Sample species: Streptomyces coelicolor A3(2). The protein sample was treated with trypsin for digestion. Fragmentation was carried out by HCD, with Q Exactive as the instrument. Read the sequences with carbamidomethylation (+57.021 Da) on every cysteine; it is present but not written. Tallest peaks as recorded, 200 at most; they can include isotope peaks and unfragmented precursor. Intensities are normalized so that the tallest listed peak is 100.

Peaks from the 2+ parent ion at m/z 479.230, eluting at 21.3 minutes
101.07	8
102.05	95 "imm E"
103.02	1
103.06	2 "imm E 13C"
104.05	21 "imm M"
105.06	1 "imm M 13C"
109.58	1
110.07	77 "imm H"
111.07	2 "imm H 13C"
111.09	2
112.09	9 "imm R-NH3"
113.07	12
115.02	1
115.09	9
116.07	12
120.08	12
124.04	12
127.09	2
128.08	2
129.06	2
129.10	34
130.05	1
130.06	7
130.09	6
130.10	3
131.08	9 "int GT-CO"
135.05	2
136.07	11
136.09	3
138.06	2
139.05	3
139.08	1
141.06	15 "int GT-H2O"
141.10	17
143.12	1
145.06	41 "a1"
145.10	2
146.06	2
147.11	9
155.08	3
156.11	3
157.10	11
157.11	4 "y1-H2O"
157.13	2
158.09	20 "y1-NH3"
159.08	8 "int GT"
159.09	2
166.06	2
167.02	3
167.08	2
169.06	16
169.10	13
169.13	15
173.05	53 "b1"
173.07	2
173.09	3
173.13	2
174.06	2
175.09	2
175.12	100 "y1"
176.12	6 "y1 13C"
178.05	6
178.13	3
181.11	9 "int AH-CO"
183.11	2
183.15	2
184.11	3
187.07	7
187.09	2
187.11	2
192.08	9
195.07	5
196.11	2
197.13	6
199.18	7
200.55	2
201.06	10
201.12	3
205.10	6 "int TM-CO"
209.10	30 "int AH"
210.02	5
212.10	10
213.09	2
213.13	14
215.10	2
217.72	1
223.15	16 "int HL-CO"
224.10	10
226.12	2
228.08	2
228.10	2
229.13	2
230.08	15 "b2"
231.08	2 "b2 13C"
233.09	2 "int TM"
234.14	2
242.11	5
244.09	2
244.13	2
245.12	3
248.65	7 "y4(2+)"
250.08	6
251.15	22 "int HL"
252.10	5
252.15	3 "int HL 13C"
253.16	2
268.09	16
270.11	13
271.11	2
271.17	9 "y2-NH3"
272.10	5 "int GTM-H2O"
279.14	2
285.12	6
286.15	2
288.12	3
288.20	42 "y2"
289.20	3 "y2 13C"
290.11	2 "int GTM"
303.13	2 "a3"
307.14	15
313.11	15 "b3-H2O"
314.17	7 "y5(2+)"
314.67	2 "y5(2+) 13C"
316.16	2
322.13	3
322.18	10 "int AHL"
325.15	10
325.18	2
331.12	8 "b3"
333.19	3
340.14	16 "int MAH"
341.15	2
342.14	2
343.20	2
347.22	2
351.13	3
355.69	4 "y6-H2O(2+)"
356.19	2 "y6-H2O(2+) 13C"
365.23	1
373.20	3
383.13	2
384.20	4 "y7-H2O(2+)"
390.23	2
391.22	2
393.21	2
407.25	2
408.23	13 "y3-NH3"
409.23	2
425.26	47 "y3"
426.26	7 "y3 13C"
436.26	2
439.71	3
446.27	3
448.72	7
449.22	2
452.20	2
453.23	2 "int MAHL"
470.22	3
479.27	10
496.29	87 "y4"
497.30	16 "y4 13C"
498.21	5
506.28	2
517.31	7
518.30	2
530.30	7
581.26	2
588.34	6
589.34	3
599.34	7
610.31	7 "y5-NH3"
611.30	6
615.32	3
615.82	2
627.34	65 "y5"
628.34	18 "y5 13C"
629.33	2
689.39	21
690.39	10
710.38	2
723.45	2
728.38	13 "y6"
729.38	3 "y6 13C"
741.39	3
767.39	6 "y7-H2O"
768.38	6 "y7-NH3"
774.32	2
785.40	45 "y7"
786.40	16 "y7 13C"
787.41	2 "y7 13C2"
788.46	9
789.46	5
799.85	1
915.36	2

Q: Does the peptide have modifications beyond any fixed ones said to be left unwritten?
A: The answer is yes: carbamylation on the N-terminus.

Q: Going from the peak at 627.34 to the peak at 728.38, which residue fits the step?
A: A difference of 101.04 is observed; it matches threonine (T), residue mass 101.05.

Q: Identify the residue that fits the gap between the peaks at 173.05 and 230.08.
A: For a gap of 57.03, the match is glycine (G), with residue mass 57.02.

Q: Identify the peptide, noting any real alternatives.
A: (+43.01)-EGTMAHLR
Certainty: 0.90

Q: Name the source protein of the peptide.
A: Large ribosomal subunit protein uL2 (rplB, Q9L0D7), residues 169 to 176.